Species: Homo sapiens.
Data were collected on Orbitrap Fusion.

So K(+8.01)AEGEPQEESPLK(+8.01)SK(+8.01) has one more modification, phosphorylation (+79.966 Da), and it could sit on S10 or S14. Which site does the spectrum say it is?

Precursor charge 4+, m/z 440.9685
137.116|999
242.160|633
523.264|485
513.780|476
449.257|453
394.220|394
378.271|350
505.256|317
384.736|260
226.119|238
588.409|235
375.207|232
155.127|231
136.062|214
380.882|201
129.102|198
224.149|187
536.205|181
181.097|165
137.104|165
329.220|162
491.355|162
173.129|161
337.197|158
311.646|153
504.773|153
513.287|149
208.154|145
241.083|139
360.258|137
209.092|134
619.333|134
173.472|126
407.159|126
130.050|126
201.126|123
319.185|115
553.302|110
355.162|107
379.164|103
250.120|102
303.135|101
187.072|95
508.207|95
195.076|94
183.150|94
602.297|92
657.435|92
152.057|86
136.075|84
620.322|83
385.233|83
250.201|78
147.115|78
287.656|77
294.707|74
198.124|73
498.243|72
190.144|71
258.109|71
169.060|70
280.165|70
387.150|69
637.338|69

site: S10 | peptide: K(+8.01)AEGEPQEES(+79.97)PLK(+8.01)SK(+8.01). y2 at 242.160, y3 at 378.271 and y5 at 588.409 can be matched with the modification on S10, but not with it on S14.

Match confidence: confident
Assignments: 155.13 y1 | 242.16 y2 | 378.27 y3 | 491.36 y4 | 588.41 y5 | 294.71 y5++ | 208.15 b2 | 337.20 b3 | 394.22 b4 | 523.26 b5 | 620.32 b6 | 137.12 y1-H2O | 224.15 y2-H2O | 360.26 y3-H2O | 657.44 y6-H3PO4 | 329.22 y6-H3PO4++ | 498.24 y8-H2O++ | 190.14 b2-H2O | 319.19 b3-H2O | 505.26 b5-H2O | 602.30 b6-H2O | 258.11 int. AEG | 355.16 int. EPQ | 387.15 int. QEE